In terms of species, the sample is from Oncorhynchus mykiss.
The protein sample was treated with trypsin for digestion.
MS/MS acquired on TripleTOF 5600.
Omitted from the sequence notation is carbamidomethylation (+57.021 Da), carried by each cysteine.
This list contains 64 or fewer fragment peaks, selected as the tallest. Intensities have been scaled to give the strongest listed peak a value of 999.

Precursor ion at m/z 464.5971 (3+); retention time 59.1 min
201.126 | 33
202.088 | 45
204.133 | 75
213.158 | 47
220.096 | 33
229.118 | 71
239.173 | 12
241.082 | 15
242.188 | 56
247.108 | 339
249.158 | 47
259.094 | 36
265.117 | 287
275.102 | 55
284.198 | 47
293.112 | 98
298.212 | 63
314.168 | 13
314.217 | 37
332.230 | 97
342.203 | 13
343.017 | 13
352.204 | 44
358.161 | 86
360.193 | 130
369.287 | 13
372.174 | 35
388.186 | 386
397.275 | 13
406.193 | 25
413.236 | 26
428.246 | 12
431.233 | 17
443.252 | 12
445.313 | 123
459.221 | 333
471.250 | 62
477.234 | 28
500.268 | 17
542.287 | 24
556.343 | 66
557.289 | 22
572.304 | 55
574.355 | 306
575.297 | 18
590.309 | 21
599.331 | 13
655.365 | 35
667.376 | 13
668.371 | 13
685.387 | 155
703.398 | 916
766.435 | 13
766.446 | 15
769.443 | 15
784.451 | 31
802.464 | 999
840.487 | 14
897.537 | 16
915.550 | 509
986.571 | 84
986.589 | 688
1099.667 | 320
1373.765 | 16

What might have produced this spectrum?
EYIALVEELKGK [high, 99%]

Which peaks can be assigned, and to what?
y2 at 204.133; LV internal at 213.158; VE internal at 229.118; EE-H2O internal at 241.082; LK internal at 242.188; EE internal at 259.094; a2 at 265.117; b2-H2O at 275.102; ALV internal at 284.198; b2 at 293.112; IAL internal at 298.212; y3-H2O at 314.217; y3 at 332.230; LVE internal at 342.203; y6++ at 352.204; VEE internal at 358.161; EEL internal at 372.174; b3-H2O at 388.186; b3 at 406.193; ALVE internal at 413.236; y4 at 445.313; b4-H2O at 459.221; b4 at 477.234; EELK internal at 500.268; y5-H2O at 556.343; b5-H2O at 572.304; y5 at 574.355; b5 at 590.309; y6-H2O at 685.387; y6 at 703.398; y7-H2O at 784.451; y7 at 802.464; y8-H2O at 897.537; y8 at 915.550; y9 at 986.589; y10 at 1099.667

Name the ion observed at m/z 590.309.
Identity of m/z 590.309: b5 - the first 5 residues (EYIAL), charge 1+.